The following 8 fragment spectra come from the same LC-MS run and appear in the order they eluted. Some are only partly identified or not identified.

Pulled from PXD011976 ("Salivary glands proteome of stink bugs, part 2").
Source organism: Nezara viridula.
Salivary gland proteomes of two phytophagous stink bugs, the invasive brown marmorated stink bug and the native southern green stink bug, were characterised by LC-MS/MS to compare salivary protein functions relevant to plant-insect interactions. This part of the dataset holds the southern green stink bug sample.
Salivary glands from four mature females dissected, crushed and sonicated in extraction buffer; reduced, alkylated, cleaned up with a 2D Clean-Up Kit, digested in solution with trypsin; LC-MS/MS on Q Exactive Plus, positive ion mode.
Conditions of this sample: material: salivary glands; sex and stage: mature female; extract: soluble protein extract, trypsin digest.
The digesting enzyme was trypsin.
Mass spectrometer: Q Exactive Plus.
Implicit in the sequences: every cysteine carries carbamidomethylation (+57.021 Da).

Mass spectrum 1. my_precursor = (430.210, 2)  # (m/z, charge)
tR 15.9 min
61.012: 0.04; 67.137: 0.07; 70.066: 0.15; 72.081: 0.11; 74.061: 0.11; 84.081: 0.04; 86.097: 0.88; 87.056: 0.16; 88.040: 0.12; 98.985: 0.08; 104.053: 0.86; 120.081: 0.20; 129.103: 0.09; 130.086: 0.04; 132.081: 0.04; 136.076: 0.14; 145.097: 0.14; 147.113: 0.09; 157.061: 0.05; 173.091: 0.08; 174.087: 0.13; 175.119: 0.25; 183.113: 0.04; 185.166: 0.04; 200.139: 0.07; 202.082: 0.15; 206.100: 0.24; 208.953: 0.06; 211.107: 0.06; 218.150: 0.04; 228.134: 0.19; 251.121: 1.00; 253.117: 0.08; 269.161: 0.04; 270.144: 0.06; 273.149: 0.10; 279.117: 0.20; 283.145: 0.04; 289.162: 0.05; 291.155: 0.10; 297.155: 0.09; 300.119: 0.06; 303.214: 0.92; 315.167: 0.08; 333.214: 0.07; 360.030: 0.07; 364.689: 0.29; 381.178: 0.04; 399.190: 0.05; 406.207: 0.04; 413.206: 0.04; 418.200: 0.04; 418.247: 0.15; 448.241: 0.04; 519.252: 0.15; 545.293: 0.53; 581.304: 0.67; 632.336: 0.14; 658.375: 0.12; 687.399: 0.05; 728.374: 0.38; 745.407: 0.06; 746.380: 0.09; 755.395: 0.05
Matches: unidentified

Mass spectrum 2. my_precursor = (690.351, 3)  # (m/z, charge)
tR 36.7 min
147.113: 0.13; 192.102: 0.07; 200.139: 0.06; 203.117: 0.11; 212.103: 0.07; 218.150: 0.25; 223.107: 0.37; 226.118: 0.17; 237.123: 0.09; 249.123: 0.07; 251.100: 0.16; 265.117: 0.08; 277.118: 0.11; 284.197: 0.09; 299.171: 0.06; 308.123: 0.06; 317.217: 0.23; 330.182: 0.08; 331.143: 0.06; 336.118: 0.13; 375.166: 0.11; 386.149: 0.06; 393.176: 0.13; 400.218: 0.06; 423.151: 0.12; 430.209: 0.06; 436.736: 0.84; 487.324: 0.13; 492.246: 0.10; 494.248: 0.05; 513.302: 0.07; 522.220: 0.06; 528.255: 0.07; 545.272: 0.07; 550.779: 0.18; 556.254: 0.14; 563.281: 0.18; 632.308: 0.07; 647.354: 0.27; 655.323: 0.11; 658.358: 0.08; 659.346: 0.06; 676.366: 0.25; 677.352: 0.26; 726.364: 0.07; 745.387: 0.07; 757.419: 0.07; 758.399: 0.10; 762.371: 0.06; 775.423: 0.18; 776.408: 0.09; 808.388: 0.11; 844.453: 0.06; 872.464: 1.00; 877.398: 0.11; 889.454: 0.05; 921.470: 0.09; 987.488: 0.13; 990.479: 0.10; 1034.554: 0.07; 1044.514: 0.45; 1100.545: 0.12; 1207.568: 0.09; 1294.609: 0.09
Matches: unknown

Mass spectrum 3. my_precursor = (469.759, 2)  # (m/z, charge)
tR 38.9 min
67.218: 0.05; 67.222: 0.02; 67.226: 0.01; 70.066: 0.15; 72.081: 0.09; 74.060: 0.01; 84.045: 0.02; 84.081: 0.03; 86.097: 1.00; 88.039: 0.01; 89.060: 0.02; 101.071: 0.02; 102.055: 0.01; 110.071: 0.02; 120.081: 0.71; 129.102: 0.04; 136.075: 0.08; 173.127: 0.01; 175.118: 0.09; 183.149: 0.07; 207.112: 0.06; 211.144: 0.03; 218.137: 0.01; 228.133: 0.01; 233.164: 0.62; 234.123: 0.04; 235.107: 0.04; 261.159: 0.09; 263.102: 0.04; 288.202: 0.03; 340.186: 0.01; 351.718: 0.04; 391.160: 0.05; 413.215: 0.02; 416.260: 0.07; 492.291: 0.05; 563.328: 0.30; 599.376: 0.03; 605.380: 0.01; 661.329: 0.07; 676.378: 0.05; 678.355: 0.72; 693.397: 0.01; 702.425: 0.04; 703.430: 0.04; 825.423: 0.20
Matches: no reliable match

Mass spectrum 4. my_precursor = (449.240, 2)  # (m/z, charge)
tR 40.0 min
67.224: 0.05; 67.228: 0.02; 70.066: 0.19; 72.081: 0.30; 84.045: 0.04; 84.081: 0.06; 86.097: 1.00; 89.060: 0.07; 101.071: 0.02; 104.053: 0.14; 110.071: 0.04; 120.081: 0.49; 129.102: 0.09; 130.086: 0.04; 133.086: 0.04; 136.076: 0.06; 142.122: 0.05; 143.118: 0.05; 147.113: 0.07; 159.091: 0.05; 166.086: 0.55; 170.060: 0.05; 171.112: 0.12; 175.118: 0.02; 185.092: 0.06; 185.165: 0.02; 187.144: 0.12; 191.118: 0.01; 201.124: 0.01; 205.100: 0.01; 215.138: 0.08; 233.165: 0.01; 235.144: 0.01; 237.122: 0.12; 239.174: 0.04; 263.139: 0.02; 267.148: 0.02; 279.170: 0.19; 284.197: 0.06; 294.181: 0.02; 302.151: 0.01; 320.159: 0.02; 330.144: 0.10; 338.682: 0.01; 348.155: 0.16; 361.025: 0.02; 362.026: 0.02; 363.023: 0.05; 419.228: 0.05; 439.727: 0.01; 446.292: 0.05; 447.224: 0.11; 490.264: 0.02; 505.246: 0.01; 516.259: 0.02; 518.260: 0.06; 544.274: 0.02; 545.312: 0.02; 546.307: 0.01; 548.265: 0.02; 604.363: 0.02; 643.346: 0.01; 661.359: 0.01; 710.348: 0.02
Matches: no confident match

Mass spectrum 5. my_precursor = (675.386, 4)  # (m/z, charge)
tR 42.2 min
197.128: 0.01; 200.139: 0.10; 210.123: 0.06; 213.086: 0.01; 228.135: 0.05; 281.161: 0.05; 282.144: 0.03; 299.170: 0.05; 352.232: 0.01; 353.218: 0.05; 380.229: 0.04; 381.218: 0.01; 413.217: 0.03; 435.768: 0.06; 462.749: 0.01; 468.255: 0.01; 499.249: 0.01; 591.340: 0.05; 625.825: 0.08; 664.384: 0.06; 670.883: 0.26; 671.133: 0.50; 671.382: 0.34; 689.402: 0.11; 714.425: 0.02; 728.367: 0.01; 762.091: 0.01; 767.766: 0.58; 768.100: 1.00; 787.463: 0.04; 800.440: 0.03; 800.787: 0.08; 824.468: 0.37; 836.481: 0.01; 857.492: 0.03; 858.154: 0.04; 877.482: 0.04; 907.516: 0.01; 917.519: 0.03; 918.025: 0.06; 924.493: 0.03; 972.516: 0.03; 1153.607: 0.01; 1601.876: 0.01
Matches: {"QVAVPVDRPYPVPVPVDRPVPVFR": "very likely"}
Bonds covered: 10 of 23
Organism: Nezara viridula
Annotated peaks: 197.128: internal-VP, 200.139: a2, 210.123: b2-18, 228.135: b2, 281.161: b3-18, 282.144: b3-17, 299.170: b3, 380.229: b4-18, 435.768: y7^2+, 468.255: internal-PVDR, 591.340: y10^2+, 670.883: p-18^4+, 671.133: p-17^4+, 671.382: p-17^4+ iso1, 689.402: y12^2+, 714.425: y6, 728.367: internal-PVDRPY, 767.766: y20^3+, 768.100: y20^3+ iso1, 787.463: y14^2+, 800.787: y21^3+, 824.468: y22^3+, 857.492: b16^2+, 917.519: y16^2+, 918.025: y16^2+ iso1

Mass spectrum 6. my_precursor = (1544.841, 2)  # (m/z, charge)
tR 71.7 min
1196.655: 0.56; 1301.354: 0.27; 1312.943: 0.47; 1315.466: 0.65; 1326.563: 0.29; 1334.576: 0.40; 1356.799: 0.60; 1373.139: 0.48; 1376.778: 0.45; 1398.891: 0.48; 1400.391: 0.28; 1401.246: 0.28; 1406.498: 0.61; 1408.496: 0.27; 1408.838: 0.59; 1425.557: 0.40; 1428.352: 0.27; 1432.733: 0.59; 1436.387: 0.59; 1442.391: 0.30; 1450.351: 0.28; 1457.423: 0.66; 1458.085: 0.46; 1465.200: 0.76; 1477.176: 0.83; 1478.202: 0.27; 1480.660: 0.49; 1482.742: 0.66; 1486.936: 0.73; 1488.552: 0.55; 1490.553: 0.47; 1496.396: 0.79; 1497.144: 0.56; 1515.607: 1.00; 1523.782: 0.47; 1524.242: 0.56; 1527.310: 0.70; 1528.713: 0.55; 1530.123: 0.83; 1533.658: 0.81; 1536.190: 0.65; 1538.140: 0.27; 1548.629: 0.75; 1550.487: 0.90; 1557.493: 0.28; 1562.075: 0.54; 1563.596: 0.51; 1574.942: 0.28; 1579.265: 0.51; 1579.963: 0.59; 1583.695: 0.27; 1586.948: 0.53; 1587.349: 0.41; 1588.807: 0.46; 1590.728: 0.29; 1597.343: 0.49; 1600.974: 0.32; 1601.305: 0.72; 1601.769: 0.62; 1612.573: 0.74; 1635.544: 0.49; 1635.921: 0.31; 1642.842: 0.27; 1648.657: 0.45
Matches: not identified

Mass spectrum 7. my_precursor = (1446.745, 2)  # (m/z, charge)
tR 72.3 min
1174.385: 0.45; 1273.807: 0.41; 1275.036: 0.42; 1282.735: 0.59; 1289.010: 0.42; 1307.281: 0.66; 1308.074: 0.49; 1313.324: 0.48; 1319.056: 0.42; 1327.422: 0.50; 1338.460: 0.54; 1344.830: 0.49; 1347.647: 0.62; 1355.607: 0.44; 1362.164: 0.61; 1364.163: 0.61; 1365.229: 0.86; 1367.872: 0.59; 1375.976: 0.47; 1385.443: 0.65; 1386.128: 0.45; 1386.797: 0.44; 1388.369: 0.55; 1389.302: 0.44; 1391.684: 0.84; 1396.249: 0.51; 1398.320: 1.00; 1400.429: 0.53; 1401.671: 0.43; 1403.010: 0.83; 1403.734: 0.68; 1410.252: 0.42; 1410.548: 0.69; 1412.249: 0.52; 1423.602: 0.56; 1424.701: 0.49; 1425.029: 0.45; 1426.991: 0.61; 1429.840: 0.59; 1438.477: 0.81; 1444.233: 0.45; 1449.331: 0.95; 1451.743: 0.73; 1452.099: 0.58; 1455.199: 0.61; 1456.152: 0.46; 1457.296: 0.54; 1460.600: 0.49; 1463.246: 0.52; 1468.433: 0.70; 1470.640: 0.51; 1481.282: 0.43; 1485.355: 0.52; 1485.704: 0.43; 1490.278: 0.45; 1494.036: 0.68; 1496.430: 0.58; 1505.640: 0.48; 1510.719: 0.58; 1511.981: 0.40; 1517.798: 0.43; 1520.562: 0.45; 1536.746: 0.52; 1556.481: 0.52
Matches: unidentified

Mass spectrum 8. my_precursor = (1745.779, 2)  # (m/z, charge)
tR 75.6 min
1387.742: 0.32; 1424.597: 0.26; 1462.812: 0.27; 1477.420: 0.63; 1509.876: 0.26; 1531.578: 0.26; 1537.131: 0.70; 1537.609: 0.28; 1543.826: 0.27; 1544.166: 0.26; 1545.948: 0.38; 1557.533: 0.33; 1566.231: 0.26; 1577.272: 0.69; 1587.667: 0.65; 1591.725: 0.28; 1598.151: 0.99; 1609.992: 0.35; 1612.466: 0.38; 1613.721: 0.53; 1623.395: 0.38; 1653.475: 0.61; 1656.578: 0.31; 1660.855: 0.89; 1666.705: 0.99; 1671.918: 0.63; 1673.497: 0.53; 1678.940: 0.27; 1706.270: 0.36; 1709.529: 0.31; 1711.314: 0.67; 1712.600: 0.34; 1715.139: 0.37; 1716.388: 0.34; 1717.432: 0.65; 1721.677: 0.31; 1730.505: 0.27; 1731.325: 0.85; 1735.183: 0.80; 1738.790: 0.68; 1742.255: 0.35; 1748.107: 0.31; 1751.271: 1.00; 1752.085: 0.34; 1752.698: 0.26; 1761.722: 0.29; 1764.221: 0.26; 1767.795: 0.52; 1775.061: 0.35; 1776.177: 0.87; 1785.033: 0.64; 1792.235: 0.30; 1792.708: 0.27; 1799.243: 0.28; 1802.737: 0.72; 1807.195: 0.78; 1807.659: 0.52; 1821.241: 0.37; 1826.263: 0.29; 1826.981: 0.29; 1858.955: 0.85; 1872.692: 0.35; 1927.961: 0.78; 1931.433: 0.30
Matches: not identified